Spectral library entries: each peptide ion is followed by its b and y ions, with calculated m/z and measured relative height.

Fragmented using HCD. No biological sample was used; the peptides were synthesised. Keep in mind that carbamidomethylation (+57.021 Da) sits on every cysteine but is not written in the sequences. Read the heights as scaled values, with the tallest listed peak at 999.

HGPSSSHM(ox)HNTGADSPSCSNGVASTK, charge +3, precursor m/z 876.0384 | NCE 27
```text
716.7866: 999 b14^2+
195.0876: 555 b2
1194.5419: 555 y12
1107.5099: 500 y11
760.3026: 444 b15^2+
1216.5137: 426 y24^2+
659.2731: 314 b13^2+
544.7200: 259 b10^2+
1245.0244: 259 y25^2+
335.1925: 240 y3
595.2438: 222 b11^2+
895.3922: 204 y18^2+
1437.6274: 204 y15
406.2296: 185 y4
623.7545: 185 b12^2+
1309.5688: 185 y13
1538.6752: 148 y16
553.2365: 130 b6
554.2586: 130 y11^2+
837.3308: 130 b8
1124.4713: 130 y22^2+
1652.7180: 130 y17
487.6985: 111 b9^2+
923.4251: 111 y9
1037.4393: 111 y20^2+
1110.9427: 111 b22^2+
505.2980: 92 y5
562.3195: 92 y6
852.3450: 92 b17^2+
1703.6826: 92 b17
```

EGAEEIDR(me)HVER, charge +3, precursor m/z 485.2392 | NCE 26
```text
534.2833: 999 y8^2+
469.7620: 739 y7^2+
598.8046: 589 y9^2+
634.3231: 360 y10^2+
413.2199: 340 y6^2+
662.8339: 340 y11^2+
355.7065: 210 y5^2+
403.2299: 80 y3
175.1190: 50 y1
187.0713: 50 b2
304.1616: 50 y2
270.6481: 40 y4^2+
540.2889: 40 y4
640.2993: 30 b11^2+
258.1085: 20 b3
```

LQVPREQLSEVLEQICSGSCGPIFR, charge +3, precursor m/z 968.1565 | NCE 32
```text
1140.4924: 999 y10
980.4619: 460 y9
242.1499: 410 b2
1180.6321: 390 b10
893.4298: 370 y8
590.8196: 330 b10^2+
1253.5765: 310 y11
1279.7004: 290 b11
640.3539: 250 b11^2+
589.3456: 180 y5
175.1190: 170 y1
749.3763: 170 y6
1381.6351: 170 y12
1392.7845: 170 b12
1521.8271: 170 b13
322.1874: 140 y2
836.4083: 130 y7
341.2183: 120 b3
1510.6777: 120 y13
964.5574: 110 b8
532.3242: 100 y4
1649.8857: 90 b14
851.4734: 80 b7
761.4172: 70 b13^2+
1051.5895: 60 b9
696.8959: 50 b12^2+
825.4465: 50 b14^2+
1623.7617: 50 y14
526.2984: 40 b9^2+
570.7499: 40 y10^2+
1331.1598: 40 y23^2+
723.4148: 30 b6
881.9885: 30 b15^2+
```

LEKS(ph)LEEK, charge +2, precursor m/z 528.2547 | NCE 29
```text
243.1339: 999 b2
276.1554: 969 y2
147.1128: 959 y1
407.1913: 679 y6^2+
813.3754: 490 y6
942.4180: 320 y7
405.1980: 250 y3
```

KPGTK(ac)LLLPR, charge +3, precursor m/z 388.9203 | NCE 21
```text
498.3398: 999 y4
385.2558: 839 y3
272.1717: 599 y2
554.3297: 569 b5
667.4138: 519 b6
277.6685: 310 b5^2+
611.4239: 250 y5
780.4978: 240 b7
334.2105: 160 b6^2+
390.7525: 90 b7^2+
175.1190: 70 y1
249.6736: 50 y4^2+
193.1315: 40 y3^2+
518.8293: 40 y9^2+
384.2242: 30 b4
136.5895: 20 y2^2+
226.1550: 20 b2
306.2156: 20 y5^2+
```

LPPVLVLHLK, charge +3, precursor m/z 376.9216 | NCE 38
```text
397.2558: 999 y3
407.2653: 769 b4
260.1969: 589 y2
510.3398: 450 y4
722.4923: 400 y6
147.1128: 370 y1
211.1441: 350 b2
609.4083: 250 y5
821.5607: 160 y7
619.4178: 140 b6
199.1315: 110 y3^2+
308.1969: 100 b3
255.6736: 40 y4^2+
520.3494: 40 b5
459.8104: 30 y8^2+
918.6135: 30 y8
361.7498: 20 y6^2+
411.2840: 10 y7^2+
508.3368: 10 y9^2+
```

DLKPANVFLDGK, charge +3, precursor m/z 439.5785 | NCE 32
```text
204.1343: 999 y2
432.2453: 779 y4
319.1612: 769 y3
579.3137: 769 y5
639.3461: 430 b6
525.3031: 190 b5
147.1128: 150 y1
229.1183: 150 b2
738.4145: 140 b7
678.3821: 90 y6
290.1605: 50 y5^2+
357.2133: 50 b3
544.8086: 50 y10^2+
960.5149: 40 y9
480.7611: 30 y9^2+
216.6263: 20 y4^2+
454.2660: 20 b4
792.4250: 20 y7
863.4622: 20 y8
885.4828: 20 b8
```